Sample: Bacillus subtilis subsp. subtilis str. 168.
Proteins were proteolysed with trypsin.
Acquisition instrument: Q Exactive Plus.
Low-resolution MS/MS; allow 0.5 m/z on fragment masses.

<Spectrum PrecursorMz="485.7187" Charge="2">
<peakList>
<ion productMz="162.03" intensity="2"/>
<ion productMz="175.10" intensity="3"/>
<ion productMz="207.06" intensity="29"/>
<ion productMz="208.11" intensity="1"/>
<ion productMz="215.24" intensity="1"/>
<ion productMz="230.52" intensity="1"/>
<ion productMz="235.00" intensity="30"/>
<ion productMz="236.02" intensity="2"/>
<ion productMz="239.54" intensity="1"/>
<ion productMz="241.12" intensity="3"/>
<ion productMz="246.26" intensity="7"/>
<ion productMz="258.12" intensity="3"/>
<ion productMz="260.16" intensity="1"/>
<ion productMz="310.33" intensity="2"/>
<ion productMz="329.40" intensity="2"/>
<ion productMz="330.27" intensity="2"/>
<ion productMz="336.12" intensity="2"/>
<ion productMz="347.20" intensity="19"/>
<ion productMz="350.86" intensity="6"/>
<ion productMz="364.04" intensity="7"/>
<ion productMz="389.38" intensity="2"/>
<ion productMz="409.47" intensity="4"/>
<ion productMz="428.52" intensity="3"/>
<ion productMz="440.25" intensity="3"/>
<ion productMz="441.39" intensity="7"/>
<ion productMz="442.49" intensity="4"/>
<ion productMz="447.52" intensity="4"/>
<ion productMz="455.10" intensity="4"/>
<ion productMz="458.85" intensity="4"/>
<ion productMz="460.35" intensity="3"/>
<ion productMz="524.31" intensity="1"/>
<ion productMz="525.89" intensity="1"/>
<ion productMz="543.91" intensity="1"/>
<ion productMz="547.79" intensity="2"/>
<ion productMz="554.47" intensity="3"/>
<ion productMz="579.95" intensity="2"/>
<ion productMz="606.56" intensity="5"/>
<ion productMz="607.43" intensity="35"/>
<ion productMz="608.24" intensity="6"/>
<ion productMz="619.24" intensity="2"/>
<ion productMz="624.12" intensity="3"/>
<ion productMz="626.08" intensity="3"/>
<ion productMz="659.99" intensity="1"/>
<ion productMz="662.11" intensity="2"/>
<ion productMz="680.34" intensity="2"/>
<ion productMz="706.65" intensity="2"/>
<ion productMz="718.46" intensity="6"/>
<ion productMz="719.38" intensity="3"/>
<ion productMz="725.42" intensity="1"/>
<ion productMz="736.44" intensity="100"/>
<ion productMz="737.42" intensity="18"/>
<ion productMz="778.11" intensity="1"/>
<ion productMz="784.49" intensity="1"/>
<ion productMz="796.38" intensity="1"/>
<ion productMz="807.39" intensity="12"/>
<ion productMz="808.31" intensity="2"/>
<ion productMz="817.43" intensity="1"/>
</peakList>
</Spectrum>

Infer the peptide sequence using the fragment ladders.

Taking the precursor at m/z 485.7187 with its charge of 2+, we get a neutral mass of 969.423 Da.

y series | from C-terminus | start H2O + H+ (19.018):
y1 175.10: +156.08 = R
y2 246.26: +71.16 = A
y3 347.20: +100.94 = T
y5 607.43: +260.23 = a gap that could be E + M, or F + L/I, or L/I + M(+15.99), or P + Y
y6 736.44: +129.01 = E
y7 807.39: +70.95 = A
Intact peptide (MH+) less the final y ion: 163.04 = Y

b series from the N-terminal end, starting value H+ (1.007):
b2 235.00: +233.99 = a gap that could be A + Y, or F + S, or H + P, or M(+15.99) + S
b3 364.04: +129.04 = E
b5 624.12: +260.08 = a gap that could be E + M, or F + L/I, or L/I + M(+15.99), or P + Y
From the final b ion to the whole peptide (MH+ minus water): 328.30 = a stretch that the mass alone does not identify

These singly charged ions give only part of the sequence: YAE[260.08 Da]TAR.

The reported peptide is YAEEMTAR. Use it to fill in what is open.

The gap of 260.08 is EM, calculated 260.083.
Peptide mass: 969.423 Da (calculated).

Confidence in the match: very strong
Interpreted peaks:
175.10: y1
207.06: a2
235.00: b2
246.26: y2
336.12: a3
347.20: y3
364.04: b3
460.35: y4-H2O
607.43: y5
608.24: y5 isotope
624.12: b5
718.46: y6-H2O
736.44: y6
737.42: y6 isotope
807.39: y7
808.31: y7 isotope